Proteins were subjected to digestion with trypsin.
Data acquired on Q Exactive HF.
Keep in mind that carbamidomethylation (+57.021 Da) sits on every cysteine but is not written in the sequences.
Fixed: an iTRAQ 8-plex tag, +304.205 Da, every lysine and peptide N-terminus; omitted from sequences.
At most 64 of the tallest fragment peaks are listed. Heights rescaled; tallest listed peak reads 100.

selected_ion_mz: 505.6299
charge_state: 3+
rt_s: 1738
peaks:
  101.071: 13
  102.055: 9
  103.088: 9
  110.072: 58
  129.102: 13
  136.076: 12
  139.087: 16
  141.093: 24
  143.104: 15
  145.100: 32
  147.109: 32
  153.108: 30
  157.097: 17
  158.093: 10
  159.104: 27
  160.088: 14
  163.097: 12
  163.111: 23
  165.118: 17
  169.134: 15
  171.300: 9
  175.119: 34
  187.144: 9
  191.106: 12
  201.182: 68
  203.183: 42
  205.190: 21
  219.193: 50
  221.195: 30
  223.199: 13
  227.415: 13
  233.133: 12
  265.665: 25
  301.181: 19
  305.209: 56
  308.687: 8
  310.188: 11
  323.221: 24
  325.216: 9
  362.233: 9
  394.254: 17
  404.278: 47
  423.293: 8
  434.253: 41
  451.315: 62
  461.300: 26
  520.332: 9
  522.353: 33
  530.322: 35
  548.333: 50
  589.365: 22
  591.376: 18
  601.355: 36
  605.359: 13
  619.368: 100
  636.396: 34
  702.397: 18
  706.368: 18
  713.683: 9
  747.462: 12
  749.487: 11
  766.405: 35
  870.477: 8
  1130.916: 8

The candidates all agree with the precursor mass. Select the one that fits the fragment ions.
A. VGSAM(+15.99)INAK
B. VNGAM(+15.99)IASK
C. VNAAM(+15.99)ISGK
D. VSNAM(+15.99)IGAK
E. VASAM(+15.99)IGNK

Candidate A. Matched fragment ions of the b and y series: 9 for A, 2 for B, 3 for C, 4 for D and 2 for E.

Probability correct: 99%
Ions assigned:
m/z 305.209: intact tag
m/z 310.188: y3-NH3^2
m/z 404.278: b1
m/z 451.315: y1
m/z 461.300: b2
m/z 520.332: a3
m/z 522.353: y2
m/z 530.322: b3-H2O
m/z 548.333: b3
m/z 591.376: a4
m/z 601.355: b4-H2O
m/z 619.368: b4
m/z 636.396: y3
m/z 749.487: y4
m/z 766.405: b5